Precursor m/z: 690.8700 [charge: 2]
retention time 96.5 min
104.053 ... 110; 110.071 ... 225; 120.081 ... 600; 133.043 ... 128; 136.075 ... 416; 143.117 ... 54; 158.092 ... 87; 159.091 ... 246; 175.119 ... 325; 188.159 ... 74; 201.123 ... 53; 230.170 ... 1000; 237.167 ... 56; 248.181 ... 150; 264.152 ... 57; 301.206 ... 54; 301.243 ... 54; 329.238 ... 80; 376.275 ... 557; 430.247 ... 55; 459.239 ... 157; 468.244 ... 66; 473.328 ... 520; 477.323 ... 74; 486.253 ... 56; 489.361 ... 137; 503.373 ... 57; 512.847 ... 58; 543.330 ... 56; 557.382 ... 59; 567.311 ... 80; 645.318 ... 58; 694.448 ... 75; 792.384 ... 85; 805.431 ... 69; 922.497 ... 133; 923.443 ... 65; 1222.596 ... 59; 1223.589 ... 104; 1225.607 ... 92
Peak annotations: {"230.17": "cleaved tag", "120.08": "Imm-F", "175.12": "y1", "159.09": "Imm-W", "459.24": "b2", "922.50": "y7", "104.05": "Imm-M", "158.09": "y1-NH3", "792.38": "b4", "645.32": "b3"}
Best hit: (tmt)-NDWFMLGLR - 0.99
Monoisotopic mass: 1379.7223 Da
Intensity explained: 43%
Bonds covered: 4 of 8
Taxon: Bos taurus

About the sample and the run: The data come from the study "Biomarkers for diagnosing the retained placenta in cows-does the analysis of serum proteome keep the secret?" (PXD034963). The sample originates from Bos taurus. Conditions of this sample: material: serum; time: 12-24 h after calving; mixed groups: retained placenta and physiologic puerperium samples plus pooled internal standard. Enzyme: trypsin. What were the spectra measured on? Q Exactive.